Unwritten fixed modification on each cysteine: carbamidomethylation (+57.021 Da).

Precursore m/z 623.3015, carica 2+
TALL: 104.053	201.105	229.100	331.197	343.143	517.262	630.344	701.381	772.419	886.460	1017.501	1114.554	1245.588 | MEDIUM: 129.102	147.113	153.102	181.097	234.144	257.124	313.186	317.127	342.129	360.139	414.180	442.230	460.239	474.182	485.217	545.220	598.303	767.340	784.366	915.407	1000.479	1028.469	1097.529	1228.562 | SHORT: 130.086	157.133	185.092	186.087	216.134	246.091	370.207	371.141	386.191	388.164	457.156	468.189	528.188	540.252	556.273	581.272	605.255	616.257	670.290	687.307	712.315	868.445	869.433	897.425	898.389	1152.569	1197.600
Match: MPMNAALGEPSK
Conf.: secure
Modified residues: none; Molecular formula: C52H88N14O17S2; Calculated monoisotopic mass: 1244.5893 Da; Precursor error: -0.7 ppm; Matched intensity: 89%; Observed mass: 1244.588 Da; Residues the ladder does not order: none
Interpreted peaks:
y1	147.113
y2	234.144
y3	331.197
y4	460.239
y5	517.262
y6	630.344
y7	701.381
y8	772.419
y9	886.460
y10	1017.501
y11	1114.554
b2	229.100
b3	360.139
b4	474.182
b5	545.220
b6	616.257
b9	915.407
y1-H2O	129.102
y1-NH3	130.086
y2-H2O	216.134
y3-H2O	313.186
y4-H2O	442.230
y9-H2O	868.445
y9-NH3	869.433
y10-NH3	1000.479
y11-NH3	1097.529
b3-H2O	342.129
b4-NH3	457.156
b5-NH3	528.188
b7-NH3	712.315
a2	201.105
precursor	1245.588
int PS	185.092
int NA	186.087
int MN	246.091
int NAA	257.124
int MNA	317.127
int PMN	343.143
int NAAL	370.207
int MNAA	388.164
int PMNA	414.180
int PMNAA	485.217
int PMNAAL	598.303
Imm-M	104.053

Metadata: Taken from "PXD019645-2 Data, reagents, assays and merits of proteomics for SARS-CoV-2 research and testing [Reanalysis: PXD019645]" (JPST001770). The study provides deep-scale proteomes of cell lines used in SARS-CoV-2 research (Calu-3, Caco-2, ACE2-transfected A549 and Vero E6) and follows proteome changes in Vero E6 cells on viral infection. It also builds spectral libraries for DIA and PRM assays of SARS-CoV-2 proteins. Digestion of the proteins employed trypsin. Mass spectrometer: Orbitrap Fusion Lumos.